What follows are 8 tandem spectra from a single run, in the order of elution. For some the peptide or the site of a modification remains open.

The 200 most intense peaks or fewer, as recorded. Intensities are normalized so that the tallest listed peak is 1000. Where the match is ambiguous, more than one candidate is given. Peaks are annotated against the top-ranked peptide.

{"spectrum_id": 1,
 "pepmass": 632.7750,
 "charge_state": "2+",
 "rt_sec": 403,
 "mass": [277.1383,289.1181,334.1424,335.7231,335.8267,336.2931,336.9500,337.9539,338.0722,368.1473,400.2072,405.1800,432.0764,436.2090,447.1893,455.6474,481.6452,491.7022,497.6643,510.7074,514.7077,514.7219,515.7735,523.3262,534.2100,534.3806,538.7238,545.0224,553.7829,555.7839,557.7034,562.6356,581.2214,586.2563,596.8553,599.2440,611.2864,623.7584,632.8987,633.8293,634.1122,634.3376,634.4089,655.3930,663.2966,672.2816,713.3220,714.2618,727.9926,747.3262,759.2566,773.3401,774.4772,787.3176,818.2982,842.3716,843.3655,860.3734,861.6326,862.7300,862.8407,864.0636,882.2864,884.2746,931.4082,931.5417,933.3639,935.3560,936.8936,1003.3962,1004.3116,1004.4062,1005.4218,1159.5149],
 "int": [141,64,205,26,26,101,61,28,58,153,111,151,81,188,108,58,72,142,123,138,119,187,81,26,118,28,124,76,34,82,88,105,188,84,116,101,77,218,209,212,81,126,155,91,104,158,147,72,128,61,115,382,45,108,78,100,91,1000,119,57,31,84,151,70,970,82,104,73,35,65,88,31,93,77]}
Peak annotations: 672.2816 [y6]; 773.3401 [y7 +T]; 860.3734 [y8 +S]; 931.4082 [y9 +A]; 334.1424 [b3 +DAF]; 405.1800 [b4 +A]; 1003.3962 [b10]; 842.3716 [y8-H2O]; 623.7584 [precursor-H2O^2]; 1004.4062 [b10 isotope]
Leading candidate: DAFASTSEGHDK
Est. probability: 0.90
Alternative assignments: nothing close
Mods: none | Molecular formula: C52H77N15O22 | Calculated monoisotopic mass: 1263.5368 Da | Bonds covered: 5 of 11 | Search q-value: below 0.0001 | Taxon: Bos taurus | Stretches of unproven order: D1-F3, S7-H10, D11-K12

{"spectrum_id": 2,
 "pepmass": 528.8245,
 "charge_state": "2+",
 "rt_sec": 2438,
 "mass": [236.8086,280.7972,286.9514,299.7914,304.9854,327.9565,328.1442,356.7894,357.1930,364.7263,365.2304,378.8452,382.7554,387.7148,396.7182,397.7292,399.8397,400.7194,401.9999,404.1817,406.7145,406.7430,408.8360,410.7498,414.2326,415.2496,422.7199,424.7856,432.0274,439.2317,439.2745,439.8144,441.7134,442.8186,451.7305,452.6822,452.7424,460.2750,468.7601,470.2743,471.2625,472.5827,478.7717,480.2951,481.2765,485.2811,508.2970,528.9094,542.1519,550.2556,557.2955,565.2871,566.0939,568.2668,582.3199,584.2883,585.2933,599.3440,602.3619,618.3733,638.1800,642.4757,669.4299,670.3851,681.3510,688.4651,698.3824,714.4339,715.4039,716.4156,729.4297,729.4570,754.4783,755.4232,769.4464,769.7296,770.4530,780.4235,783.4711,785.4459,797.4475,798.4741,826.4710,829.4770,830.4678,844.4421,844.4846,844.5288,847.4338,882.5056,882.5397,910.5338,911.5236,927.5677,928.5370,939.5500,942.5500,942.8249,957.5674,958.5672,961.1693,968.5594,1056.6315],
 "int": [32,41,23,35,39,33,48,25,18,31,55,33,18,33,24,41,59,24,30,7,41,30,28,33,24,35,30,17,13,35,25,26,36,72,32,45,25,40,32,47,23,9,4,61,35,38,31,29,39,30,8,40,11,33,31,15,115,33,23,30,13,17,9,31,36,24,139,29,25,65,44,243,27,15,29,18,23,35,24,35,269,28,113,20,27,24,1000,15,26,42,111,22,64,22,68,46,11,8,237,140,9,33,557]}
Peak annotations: 460.2750 [y4]; 729.4570 [y6 +LR]; 365.2304 [y6^2]; 844.4846 [y7 +D]; 957.5674 [y8 +I]; 797.4475 [b7]; 910.5338 [b8 +L]; 599.3440 [y5-NH3]; 826.4710 [y7-H2O]; 414.2326 [y7-NH3^2]; 939.5500 [y8-H2O]; 780.4235 [b7-NH3]; 882.5397 [a8]; 1056.6315 [precursor]; 958.5672 [y8 isotope]
Leading candidate: VIDLRAELK
Est. probability: 0.98
Alternative assignments: nothing close
Mods: none | Molecular formula: C47H85N13O14 | Calculated monoisotopic mass: 1055.6339 Da | Bonds covered: 6 of 8 | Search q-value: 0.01 | Stretches of unproven order: L4-R5, A6-E7

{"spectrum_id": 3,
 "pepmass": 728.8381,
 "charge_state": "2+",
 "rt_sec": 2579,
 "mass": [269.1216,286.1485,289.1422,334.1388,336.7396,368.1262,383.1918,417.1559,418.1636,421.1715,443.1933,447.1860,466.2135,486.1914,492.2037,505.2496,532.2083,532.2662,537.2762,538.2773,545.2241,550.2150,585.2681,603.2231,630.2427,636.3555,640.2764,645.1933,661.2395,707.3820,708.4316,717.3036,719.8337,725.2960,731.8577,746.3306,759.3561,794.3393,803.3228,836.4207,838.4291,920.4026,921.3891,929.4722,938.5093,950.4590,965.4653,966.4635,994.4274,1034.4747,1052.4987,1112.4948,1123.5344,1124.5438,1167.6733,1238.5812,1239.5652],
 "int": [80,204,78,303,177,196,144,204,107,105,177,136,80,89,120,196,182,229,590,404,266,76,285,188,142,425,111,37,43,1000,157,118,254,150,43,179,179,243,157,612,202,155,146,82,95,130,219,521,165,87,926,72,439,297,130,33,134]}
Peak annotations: 537.2762 [y4]; 707.3820 [y6 +AV]; 836.4207 [y7 +E]; 965.4653 [y8 +E]; 1052.4987 [y9 +S]; 1123.5344 [y10 +A]; 334.1388 [b3 +FAD]; 492.2037 [b5 +AS]; 920.4026 [b9]; 286.1485 [y2-NH3]; 803.3228 [b8-H2O]; 719.8337 [precursor-H2O^2]; 538.2773 [y4 isotope]; 1124.5438 [y10 isotope]
Leading candidate: FADASEEAVSFQR
Est. probability: 0.99
Alternative assignments: nothing close
Mods: none | Molecular formula: C63H93N17O23 | Calculated monoisotopic mass: 1455.6630 Da | Bonds covered: 6 of 12 | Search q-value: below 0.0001 | Taxon: Bos taurus | Stretches of unproven order: F1-D3, A8-V9, S10-R13

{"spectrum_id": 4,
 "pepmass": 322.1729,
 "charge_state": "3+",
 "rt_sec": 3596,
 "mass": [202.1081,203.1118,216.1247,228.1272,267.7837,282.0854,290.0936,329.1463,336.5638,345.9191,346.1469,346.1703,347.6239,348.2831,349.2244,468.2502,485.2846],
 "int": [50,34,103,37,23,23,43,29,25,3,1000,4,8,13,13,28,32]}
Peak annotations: nothing assigned
Leading candidate: no peptide assigned

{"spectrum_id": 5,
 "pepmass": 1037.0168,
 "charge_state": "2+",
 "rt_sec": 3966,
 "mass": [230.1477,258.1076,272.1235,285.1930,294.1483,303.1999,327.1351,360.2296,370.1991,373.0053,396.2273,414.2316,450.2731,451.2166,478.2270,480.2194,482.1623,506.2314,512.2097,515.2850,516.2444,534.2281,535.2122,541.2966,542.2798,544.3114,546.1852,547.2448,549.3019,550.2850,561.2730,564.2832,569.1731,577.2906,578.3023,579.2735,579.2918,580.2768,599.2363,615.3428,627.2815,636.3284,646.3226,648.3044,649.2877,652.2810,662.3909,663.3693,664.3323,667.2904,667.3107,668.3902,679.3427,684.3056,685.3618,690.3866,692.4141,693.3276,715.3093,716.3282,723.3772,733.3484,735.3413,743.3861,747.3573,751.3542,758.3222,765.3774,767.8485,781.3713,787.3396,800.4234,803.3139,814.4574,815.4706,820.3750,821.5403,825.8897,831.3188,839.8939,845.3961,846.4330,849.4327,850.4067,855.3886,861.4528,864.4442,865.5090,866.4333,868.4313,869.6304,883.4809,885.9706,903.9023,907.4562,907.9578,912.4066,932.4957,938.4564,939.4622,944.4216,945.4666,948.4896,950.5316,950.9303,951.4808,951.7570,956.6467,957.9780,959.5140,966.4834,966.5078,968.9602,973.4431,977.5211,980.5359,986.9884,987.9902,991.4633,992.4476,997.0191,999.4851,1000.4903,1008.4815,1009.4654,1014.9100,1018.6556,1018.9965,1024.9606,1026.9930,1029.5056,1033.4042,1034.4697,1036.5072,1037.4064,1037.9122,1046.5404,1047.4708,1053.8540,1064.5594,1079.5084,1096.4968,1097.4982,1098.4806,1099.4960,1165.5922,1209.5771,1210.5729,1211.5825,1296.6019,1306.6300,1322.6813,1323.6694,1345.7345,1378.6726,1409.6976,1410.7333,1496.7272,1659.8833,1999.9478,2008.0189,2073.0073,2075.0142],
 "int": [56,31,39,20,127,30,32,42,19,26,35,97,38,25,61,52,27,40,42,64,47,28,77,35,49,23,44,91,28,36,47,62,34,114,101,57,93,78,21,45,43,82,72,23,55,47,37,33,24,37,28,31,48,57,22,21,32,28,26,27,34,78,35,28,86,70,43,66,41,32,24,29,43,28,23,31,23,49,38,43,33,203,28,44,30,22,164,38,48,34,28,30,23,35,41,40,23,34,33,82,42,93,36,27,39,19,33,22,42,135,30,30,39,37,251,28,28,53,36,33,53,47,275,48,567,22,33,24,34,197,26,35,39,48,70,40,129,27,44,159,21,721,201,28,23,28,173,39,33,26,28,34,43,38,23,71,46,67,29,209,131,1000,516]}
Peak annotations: 294.1483 [y2 +M[Oxidation]K]; 579.2735 [y5 +DAV]; 765.3774 [y7 +SV]; 912.4066 [y8 +M[Oxidation]]; 1009.4654 [y9 +P]; 1096.4968 [y10 +S]; 1209.5771 [y11 +L]; 1322.6813 [y12 +L]; 1409.6976 [y13 +S]; 1496.7272 [y14 +S]; 414.2316 [b4]; 577.2906 [b5 +Y]; 664.3323 [b6 +S]; 751.3542 [b7 +S]; 864.4442 [b8 +L]; 977.5211 [b9 +L]; 1064.5594 [b10 +S]; 230.1477 [y2-CH4SO]; 561.2730 [y5-H2O]; 747.3573 [y7-H2O]; 945.4666 [y9-CH4SO]; 991.4633 [y9-H2O]; 992.4476 [y9-NH3]; 396.2273 [b4-H2O]; 646.3226 [b6-H2O]; 733.3484 [b7-H2O]; 846.4330 [b8-H2O]; 959.5140 [b9-H2O]; 1046.5404 [b10-H2O]; 1378.6726 [b13-NH3]; 549.3019 [a5]; 636.3284 [a6]; 2073.0073 [precursor]; 451.2166 [int YSSL]; 478.2270 [int VSQY]; 1097.4982 [y10 isotope]; 1210.5729 [y11 isotope]; 1211.5825 [y11 2nd isotope]
Leading candidate: VVSQYSSLLSPM[Oxidation]SVDAVM[Oxidation]K
Est. probability: 0.99
Alternative assignments: nothing close
Mods: oxidation on M12 and oxidation on M18 | Molecular formula: C89H149N21O31S2 | Calculated monoisotopic mass: 2072.0170 Da | Bonds covered: 11 of 18 | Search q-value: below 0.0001 | Taxon: Bos taurus | Stretches of unproven order: V1-Q4, S13-V14, D15-V17, M18-K19

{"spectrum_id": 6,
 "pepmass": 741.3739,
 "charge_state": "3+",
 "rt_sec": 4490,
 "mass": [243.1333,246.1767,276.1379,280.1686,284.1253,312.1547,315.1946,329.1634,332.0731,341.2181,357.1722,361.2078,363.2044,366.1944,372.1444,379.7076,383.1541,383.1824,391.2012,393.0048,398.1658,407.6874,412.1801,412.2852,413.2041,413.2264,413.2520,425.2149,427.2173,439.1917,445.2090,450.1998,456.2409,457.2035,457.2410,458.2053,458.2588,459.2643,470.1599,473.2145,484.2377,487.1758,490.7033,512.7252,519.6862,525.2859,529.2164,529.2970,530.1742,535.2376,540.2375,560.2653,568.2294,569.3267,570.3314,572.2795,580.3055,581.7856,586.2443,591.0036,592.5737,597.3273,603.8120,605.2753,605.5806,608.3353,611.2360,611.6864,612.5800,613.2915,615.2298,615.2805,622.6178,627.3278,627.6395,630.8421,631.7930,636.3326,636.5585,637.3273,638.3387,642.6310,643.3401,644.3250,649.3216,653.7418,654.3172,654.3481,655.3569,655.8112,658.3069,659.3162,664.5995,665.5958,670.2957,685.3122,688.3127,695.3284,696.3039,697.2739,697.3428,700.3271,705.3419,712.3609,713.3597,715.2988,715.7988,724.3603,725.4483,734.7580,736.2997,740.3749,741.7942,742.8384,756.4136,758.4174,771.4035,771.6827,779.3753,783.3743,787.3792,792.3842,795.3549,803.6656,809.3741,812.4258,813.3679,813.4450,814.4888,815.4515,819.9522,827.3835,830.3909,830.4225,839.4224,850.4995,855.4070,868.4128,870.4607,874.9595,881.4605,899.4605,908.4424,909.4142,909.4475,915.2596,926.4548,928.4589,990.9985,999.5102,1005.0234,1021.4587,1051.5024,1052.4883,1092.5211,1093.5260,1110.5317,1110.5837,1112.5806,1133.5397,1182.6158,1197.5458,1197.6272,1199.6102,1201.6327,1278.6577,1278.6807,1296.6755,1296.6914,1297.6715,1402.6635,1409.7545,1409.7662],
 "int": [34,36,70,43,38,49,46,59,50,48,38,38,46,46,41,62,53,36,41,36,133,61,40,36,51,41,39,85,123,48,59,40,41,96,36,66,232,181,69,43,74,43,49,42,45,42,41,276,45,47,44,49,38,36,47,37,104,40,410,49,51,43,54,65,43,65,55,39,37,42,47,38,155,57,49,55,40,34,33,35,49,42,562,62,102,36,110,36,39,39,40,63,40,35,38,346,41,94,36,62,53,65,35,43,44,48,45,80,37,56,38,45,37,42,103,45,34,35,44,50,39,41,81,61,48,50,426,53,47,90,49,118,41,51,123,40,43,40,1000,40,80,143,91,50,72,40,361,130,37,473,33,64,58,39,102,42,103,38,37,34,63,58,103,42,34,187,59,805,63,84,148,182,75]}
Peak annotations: 246.1767 [y2 +VK]; 361.2078 [y3 +D]; 458.2588 [y4 +P]; 529.2970 [y5 +A]; 643.3401 [y6 +N]; 756.4136 [y7 +L]; 813.4450 [y8 +G]; 870.4607 [y9 +G]; 999.5102 [y10 +E]; 1112.5806 [y11 +L]; 1199.6102 [y12 +S]; 1296.6755 [y13 +P]; 1409.7662 [y14 +L]; 457.2035 [b6]; 586.2443 [b7 +E]; 685.3122 [b8 +V]; 813.3679 [b9 +Q]; 926.4548 [b10 +L]; 1110.5317 [b12 +PS]; 427.2173 [y9-NH3^2]; 1278.6577 [y13-H2O]; 874.9595 [y17-NH3^2]; 439.1917 [b6-H2O]; 568.2294 [b7-H2O]; 795.3549 [b9-H2O]; 908.4424 [b10-H2O]; 1092.5211 [b12-H2O]; 243.1333 [int LE]; 284.1253 [int APD]; 312.1547 [int PDV]; 341.2181 [int VQL]; 398.1658 [int NAPD]; 484.2377 [int PSLEG]; 909.4475 [b10-H2O isotope]; 1093.5260 [b12-H2O isotope]; 1297.6715 [y13 isotope]
Leading candidate: VDGGGAEVQLPSLEGGLNAPDVK
Est. probability: 0.99
Alternative assignments: nothing close
Mods: none | Molecular formula: C95H156N26O35 | Calculated monoisotopic mass: 2221.1226 Da | Bonds covered: 16 of 22 | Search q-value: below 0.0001 | Taxon: Bos taurus | Stretches of unproven order: V1-A6, V22-K23

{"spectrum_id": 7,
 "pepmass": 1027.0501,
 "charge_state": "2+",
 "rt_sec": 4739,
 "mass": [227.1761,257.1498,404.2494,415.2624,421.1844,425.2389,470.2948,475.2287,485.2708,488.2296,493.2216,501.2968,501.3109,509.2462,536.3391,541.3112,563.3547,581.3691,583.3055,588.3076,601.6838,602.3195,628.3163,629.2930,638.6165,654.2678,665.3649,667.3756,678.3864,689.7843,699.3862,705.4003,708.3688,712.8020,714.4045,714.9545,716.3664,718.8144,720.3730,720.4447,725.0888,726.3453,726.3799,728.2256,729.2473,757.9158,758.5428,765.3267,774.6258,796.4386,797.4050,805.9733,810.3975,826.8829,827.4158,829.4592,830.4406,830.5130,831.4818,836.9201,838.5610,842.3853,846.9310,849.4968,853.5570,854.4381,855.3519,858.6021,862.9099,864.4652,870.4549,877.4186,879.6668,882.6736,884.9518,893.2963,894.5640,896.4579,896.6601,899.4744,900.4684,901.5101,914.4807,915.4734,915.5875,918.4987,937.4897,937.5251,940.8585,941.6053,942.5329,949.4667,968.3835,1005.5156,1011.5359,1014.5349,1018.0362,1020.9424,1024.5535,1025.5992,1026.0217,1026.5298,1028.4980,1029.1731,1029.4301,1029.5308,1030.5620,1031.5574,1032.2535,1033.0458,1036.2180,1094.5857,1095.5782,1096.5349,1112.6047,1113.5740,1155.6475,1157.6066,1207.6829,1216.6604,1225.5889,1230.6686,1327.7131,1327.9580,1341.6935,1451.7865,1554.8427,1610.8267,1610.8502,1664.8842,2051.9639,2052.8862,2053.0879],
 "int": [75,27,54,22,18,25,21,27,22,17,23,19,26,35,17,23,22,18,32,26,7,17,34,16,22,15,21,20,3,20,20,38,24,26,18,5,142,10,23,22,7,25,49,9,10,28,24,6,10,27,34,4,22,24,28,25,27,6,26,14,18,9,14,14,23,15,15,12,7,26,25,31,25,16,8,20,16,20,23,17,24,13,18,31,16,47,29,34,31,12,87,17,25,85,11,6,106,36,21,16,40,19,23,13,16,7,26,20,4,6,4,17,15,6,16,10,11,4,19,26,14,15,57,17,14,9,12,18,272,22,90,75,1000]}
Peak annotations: 404.2494 [y4]; 901.5101 [y9]; 1030.5620 [y10 +E]; 1230.6686 [y12 +LS]; 1327.7131 [y13 +P]; 1610.8502 [y15 +PW]; 870.4549 [y16^2 +E]; 227.1761 [b2 +LL]; 726.3799 [b6]; 797.4050 [y15-NH3^2]; 425.2389 [b4-H2O]; 708.3688 [b6-H2O]; 918.4987 [b8-H2O]; 1018.0362 [precursor-H2O^2]; 2053.0879 [precursor]; 1031.5574 [y10 isotope]
Leading candidate: LLSEPWPLSEAQVQASVAK
Est. probability: 0.90
Alternative assignments: nothing close
Mods: none | Molecular formula: C93H149N23O29 | Calculated monoisotopic mass: 2052.0892 Da | Bonds covered: 8 of 18 | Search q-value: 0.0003 | Taxon: Bos taurus | Stretches of unproven order: P5-W6, L8-S9, A11-A15, S16-K19
Probable co-eluting peptide: ILTATVDNANVLLQIDNAR, 2+, precursor 1027.56. Ions: 475.2287 [y4]; 588.3076 [y5]; 714.4045 [b7]; 716.3664 [y6]; 942.5329 [y8]; 1155.6475 [y10]

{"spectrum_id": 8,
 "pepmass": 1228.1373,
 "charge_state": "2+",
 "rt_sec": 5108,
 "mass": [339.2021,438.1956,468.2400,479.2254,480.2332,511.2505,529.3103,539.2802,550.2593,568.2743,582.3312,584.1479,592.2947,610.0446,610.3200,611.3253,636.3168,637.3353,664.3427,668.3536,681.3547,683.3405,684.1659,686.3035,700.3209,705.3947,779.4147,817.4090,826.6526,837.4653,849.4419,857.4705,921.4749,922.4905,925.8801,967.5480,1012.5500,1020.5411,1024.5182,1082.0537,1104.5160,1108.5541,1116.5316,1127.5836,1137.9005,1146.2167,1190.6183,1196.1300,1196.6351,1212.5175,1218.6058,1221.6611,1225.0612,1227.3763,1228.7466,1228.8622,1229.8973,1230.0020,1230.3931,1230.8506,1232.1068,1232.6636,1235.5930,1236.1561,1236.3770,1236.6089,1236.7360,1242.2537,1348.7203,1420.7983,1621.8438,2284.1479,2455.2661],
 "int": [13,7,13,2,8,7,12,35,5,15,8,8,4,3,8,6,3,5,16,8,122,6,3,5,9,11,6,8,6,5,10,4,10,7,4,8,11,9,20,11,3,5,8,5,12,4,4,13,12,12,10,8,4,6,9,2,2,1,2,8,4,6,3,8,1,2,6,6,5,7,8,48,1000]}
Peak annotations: 479.2254 [y4]; 705.3947 [y6 +LI]; 921.4749 [y8 +SE]; 1020.5411 [y9 +V]; 339.2021 [b4]; 539.2802 [b6 +AE]; 610.3200 [b7 +A]; 681.3547 [b8 +A]; 849.4419 [b10 +PA]; 1621.8438 [b18]; 817.4090 [y7-NH3]; 857.4705 [y8-CH4SO]; 2455.2661 [precursor]; 611.3253 [b7 isotope]
Leading candidate: LGPAAEAAPAGETVISVSELINAM[Oxidation]K
Est. probability: 0.60
Alternative assignments: none of these (0.40)

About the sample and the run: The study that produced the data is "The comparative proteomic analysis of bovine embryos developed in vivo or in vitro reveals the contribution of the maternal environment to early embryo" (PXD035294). Sample species: Bos taurus. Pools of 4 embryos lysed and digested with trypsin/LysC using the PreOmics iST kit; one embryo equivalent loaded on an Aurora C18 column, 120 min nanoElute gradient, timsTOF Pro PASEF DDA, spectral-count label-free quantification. Sample details: material: pool of 4 embryos; time: blastocyst. Proteolysis was carried out with trypsin. Acquisition was done on timsTOF.